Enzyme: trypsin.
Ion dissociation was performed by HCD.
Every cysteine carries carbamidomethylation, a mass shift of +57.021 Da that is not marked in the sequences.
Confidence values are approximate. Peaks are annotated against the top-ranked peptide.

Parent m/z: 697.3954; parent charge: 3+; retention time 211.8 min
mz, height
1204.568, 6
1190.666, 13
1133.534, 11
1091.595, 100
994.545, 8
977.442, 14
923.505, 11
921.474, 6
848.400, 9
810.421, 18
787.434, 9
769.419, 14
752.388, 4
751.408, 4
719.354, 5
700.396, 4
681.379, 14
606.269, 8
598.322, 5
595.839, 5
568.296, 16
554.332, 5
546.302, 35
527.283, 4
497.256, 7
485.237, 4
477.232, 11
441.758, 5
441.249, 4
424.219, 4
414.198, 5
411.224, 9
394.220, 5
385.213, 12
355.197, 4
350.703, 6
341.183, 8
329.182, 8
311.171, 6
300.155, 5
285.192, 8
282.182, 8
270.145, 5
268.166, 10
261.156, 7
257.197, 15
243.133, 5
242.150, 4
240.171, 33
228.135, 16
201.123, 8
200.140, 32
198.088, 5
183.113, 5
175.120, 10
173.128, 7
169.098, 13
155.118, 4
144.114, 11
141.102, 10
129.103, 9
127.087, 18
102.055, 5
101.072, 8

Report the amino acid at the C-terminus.
Arginine, symbol R.

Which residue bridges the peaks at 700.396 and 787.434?
The residue matching the gap of 87.038 is serine (S), residue mass 87.032.

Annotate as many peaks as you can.
y1 at 175.120, y4 at 497.256, y5 at 568.296, y6 at 681.379, y7 at 810.421, y8 at 923.505, y9 at 994.545, y10 at 1091.595, y10^2+ at 546.302, y11 at 1190.666, y11^2+ at 595.839, b2 at 285.192, b6 at 700.396, b6^2+ at 350.703, b7 at 787.434, b7^2+ at 394.220, y14-17^2+ at 751.408, b2-17 at 268.166, b3-17 at 355.197, b4-18 at 441.249, b5-18 at 554.332, b7-18 at 769.419, b7-18^2+ at 385.213, b8-18^2+ at 441.758, a1 at 144.114, a2 at 257.197, internal-PA-28 at 141.102, internal-PA at 169.098, internal-IS-28 at 173.128, internal-IS-18 at 183.113, internal-IS at 201.123, internal-IQ at 242.150, internal-LE at 243.133, internal-PAL at 282.182, internal-SIQ-18 at 311.171, internal-SIQ at 329.182, internal-PALE at 411.224, imm. Q at 101.072, imm. E at 102.055

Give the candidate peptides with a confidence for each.
(carb)-KISSIQSIVPALEIANAHR
How sure: 0.99